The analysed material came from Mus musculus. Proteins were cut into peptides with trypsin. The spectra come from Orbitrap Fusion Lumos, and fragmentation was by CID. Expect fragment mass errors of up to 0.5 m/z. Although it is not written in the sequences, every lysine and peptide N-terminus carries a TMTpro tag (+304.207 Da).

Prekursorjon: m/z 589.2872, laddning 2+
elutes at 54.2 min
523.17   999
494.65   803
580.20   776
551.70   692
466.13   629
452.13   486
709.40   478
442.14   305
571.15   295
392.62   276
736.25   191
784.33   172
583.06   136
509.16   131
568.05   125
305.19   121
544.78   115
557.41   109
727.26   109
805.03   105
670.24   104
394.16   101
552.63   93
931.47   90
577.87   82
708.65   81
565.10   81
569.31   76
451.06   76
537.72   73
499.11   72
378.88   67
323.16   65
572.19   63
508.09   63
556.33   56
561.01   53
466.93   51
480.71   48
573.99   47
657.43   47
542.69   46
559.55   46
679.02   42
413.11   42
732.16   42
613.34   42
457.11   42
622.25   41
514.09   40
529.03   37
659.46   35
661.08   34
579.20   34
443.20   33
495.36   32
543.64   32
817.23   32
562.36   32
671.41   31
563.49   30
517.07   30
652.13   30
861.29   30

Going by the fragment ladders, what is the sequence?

A neutral mass of 1176.560 Da follows from the precursor at m/z 589.2872 with charge 2+.

y ladder as read from the C-terminus, with water plus a proton (19.018) as the base:
y ion 394.16: +375.14 = unidentified residues
y ion 451.06: +56.90 = G
y ion 508.09: +57.03 = G
y ion 565.10: +57.01 = G
y ion 622.25: +57.15 = G
y ion 736.25: +114.00 = possibly N, or G + G
From the final y ion to the full peptide (MH+): 441.32 = H with the terminal +304.21

The b ions, taken from the N-terminus, build up from a proton (1.007):
b1 442.14: +441.13 = H with the terminal +304.21
b2 499.11: +56.97 = G
b3 556.33: +57.22 = G
b4 613.34: +57.01 = G
b5 670.24: +56.90 = G
b6 727.26: +57.02 = G
b7 784.33: +57.07 = G
b8 931.47: +147.14 = F
Difference between MH+ less water and the last b ion: 228.09 = a gap that could be D + L/I, or E + V, or M + P, or N + N

These singly charged ions give only part of the sequence: HGGGGGGF(228.09 Da).

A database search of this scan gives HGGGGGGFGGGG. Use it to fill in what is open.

- GGGG: calculated 228.086, observed 228.09
The peptide's calculated mass is 1176.560 Da.

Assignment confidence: 0.99
Peak labels: 392.62 [b7++], 394.16 [y5], 442.14 [b1], 443.20 [b1 isotope], 451.06 [y6], 466.13 [b8++], 494.65 [b9++], 499.11 [b2], 508.09 [y7], 523.17 [b10++], 551.70 [b11++], 556.33 [b3], 565.10 [y8], 580.20 [precursor-H2O++], 613.34 [b4], 622.25 [y9], 670.24 [b5], 671.41 [b5 isotope], 709.40 [b6-H2O], 727.26 [b6], 736.25 [y11], 784.33 [b7], 931.47 [b8]